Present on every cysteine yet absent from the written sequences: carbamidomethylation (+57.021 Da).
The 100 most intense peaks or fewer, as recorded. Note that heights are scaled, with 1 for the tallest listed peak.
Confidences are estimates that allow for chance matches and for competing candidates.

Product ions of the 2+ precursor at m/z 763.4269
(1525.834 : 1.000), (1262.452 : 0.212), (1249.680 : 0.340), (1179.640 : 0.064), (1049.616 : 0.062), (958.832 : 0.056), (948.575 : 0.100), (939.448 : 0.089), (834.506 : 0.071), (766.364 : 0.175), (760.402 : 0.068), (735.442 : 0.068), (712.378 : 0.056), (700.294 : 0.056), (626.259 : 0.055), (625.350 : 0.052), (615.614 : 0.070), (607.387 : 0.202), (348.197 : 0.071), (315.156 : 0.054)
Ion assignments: 607.39 y5 | 735.44 y6 +Q | 834.51 y7 +V | 948.58 y8 +N | 1049.62 y9 +T | 1249.68 y11 +AE | 625.35 y11²⁺ | 348.20 b3 +IYA | 1525.83 precursor
Hits:
1. IYAETNVQPLHLK: 99%
Mods: none | Chemical formula: C70H112N18O20 | Theoretical neutral mass: 1524.8300 Da | Precursor mass error: +6.0 ppm | Bonds covered: 7 of 12 | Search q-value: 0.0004 | From protein: Phosphotyrosine protein phosphatase I domain-containing protein (P43SY_008290, A0AAD5M7X5)

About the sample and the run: The material is from Pythium sp. PV So7. Conditions of this sample: strain: Pi-S; material: cell-free culture filtrate; medium: Sabouraud dextrose broth; time: 7 days; treatment: 37 °C (body temperature). Peptides were generated by digestion with trypsin. Spectra were acquired on Bruker Daltonics micrOTOF series.